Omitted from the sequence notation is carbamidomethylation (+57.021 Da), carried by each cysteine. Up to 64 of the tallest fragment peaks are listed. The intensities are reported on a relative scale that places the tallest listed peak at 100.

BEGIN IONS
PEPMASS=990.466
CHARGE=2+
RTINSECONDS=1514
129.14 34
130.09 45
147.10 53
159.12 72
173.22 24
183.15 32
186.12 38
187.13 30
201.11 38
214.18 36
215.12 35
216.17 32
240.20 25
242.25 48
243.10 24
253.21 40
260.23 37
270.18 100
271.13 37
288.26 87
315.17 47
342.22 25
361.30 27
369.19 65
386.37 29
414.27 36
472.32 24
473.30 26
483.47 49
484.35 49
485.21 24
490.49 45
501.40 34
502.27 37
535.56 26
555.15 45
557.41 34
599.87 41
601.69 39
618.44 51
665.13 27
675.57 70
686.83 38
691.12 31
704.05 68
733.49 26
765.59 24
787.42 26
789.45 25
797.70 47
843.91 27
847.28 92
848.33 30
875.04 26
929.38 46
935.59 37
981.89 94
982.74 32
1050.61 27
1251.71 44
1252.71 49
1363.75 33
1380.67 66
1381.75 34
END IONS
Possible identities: {"WTVNVESNDSDDKETIK": "confident"}
Modified residues: none
Chemical formula: C83H130N22O34
Explained intensity: 45%
Cleavages seen: 12 of 16
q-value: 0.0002
Precursor neutral mass: 1978.917 Da
Peaks accounted for:
- y1-H2O, 129.14
- y1, 147.10
- y2-H2O, 242.25
- y2 or a2, 260.23
- b2-H2O, 270.18
- b2, 288.26
- y3, 361.30
- b3-H2O, 369.19
- y4-H2O, 472.32
- a4 or y4-NH3, 473.30
- b4-NH3, 484.35
- y4, 490.49
- b4, 501.40
- y5, 618.44
- y12^2, 691.12
- y6, 733.49
- y14^2, 797.70
- y15^2, 847.28
- y8, 935.59
- parent-H2O^2, 981.89
- y9, 1050.61
- y11, 1251.71
- y12, 1380.67
- y12 13C, 1381.75

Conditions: organism=Buchnera aphidicola str. APS (Acyrthosiphon pisum). Experimental condition: strain: APS (symbiont of Acyrthosiphon pisum); material: Buchnera cells isolated from pea aphids; host: Acyrthosiphon pisum line LSR1, 4th instar. Protease for the digest: trypsin. The spectra were recorded on Orbitrap Fusion. Fragments were measured at unit resolution, so match them within 0.5 m/z.